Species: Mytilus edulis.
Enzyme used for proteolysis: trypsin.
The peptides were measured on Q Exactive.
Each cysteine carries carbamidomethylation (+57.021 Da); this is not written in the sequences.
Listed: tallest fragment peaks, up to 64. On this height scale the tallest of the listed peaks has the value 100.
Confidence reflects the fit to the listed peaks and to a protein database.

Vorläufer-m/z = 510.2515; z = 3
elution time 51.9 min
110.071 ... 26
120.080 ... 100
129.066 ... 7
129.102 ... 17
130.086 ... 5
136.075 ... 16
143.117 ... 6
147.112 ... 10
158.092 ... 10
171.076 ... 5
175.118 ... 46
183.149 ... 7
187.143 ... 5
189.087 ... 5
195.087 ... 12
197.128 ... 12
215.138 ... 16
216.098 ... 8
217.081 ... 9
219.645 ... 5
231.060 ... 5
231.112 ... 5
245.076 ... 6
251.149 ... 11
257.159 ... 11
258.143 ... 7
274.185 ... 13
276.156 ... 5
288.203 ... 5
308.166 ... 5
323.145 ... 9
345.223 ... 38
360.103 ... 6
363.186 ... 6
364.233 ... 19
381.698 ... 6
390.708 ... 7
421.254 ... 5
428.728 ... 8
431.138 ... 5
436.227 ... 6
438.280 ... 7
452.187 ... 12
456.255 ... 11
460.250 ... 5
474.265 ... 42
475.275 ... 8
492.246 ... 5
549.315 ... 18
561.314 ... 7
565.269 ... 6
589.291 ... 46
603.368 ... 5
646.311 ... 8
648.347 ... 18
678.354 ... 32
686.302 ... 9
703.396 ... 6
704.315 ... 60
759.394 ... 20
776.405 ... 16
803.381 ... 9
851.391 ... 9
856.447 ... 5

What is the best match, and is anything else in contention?
IIHGQEFDDEAVR [99%]

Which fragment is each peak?
120.08	imm. F
704.32	y6+
175.12	y1+
589.29	y5+
474.27	y4+
345.22	y3+
678.35	b6+
110.07	imm. H
364.23	b3+
549.32	b5+
274.19	y2+
195.09	internal-HG
452.19	internal-HGQE
257.16	y2-NH3+
456.26	y4-H2O+
251.15	internal-IH
158.09	y1-NH3+
217.08	internal-DE-CO
686.30	y6-H2O+
323.15	internal-HGQ
851.39	y7+
436.23	internal-IHGQ
245.08	internal-DE
360.10	internal-DDE
431.14	internal-DDEA
231.06	internal-DD
421.25	b4+